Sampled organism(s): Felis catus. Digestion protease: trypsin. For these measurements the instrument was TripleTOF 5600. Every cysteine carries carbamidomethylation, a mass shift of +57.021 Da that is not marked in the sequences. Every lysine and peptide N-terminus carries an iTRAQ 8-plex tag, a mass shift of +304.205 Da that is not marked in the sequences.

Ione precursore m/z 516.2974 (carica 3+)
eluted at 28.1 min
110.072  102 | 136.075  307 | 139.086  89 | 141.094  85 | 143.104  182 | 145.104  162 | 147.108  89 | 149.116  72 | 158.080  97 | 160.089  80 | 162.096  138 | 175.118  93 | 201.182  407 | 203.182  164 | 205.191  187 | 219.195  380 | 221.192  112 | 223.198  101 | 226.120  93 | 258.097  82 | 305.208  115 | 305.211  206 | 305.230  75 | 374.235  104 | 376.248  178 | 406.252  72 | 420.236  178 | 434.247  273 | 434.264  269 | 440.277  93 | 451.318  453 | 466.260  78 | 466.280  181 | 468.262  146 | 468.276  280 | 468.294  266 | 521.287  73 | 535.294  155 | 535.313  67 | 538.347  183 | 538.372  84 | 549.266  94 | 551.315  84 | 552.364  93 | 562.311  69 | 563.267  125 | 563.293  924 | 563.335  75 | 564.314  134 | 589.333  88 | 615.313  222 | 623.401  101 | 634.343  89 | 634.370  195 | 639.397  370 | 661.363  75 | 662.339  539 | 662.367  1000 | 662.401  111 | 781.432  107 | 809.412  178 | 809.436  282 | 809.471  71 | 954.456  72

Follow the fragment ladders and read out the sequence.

The uncharged mass of the precursor at m/z 516.2974 (3+) is 1545.870 Da.

Take water plus a proton (19.018) as the start and read the y series from the C-terminus:
y1 451.318: +432.300 = K(+304.21)
y2 538.347: +87.029 = S
y3 639.397: +101.050 = T
From the final y ion to the full peptide (MH+): 907.48 = a gap that this step does not resolve

Starting from a proton (1.007), the b series reads from the N-terminus:
b1 434.247: +433.240 = E with the terminal +304.21
b2 563.293: +129.046 = E
b3 662.367: +99.074 = V
b4 809.436: +147.069 = F

Across the two ladders, b 809.436 to the complement of y 639.397: 99.05 = V

Assigned peptide EEVFVTSK, theoretical mass 1545.886 Da.

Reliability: 0.99
Assignments: [(451.32, "y1"), (538.35, "y2"), (639.40, "y3"), (434.25, "b1"), (563.29, "b2"), (662.37, "b3"), (809.44, "b4"), (434.26, "y5-18^2"), (406.25, "a1"), (535.29, "a2"), (634.37, "a3"), (305.21, "tag ion")]